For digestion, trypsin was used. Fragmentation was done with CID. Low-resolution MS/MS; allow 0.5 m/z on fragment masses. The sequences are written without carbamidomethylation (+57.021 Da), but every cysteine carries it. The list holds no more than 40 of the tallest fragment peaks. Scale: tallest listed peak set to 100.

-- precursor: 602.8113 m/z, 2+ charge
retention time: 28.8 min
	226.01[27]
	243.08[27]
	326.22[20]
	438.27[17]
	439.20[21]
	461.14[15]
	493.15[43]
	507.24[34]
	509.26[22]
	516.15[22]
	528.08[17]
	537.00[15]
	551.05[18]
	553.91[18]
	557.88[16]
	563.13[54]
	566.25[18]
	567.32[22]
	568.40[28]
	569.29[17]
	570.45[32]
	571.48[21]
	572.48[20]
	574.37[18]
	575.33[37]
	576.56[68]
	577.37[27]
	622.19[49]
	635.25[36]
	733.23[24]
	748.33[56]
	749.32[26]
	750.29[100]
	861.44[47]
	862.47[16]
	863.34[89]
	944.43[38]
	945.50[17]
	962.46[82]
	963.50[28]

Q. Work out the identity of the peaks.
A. 226.01: b2-NH3, 243.08: b2, 326.22: b3-H2O, 439.20: b4-H2O, 507.24: y5, 635.25: y6, 748.33: y7, 749.32: y7 iso1, 861.44: y8, 862.47: y8 iso1, 962.46: y9, 963.50: y9 iso1

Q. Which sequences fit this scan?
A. NQTLLQSSEGK - 99%